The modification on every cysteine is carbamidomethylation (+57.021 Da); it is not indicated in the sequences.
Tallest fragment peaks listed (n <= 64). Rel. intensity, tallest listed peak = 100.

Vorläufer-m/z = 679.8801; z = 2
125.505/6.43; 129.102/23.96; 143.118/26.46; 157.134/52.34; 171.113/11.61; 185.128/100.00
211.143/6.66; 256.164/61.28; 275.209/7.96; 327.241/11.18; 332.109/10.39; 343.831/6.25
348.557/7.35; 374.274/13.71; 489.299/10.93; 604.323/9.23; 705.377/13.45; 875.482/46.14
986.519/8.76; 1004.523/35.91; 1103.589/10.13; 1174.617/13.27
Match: ALAVEGLTDDVKK (high)
Modifications: none
Molecular formula: C59H103N15O21
Calculated monoisotopic mass: 1357.7453 Da
Precursor error: +0.3 ppm
Matched intensity: 92%
Backbone bonds with an ion: 9 of 12
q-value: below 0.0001
Species: Streptococcus pneumoniae
Order not shown by the fragments: A1-L2, G6-L7
Fragment assignments:
mz,ion
129.102,y1-H2O
143.118,AV-CO internal
157.134,a2
171.113,AV internal
185.128,b2
256.164,b3
275.209,y2
332.109,TDD internal
374.274,y3
489.299,y4
604.323,y5
705.377,y6
875.482,y8
986.519,y9-H2O
1004.523,y9
1103.589,y10
1174.617,y11

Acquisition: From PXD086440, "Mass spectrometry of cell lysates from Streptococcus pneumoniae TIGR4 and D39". Species listed for the study: Streptococcus pneumoniae TIGR4 and Streptococcus pneumoniae D39. Cleavage enzyme: trypsin. Source instrument: Q Exactive HF.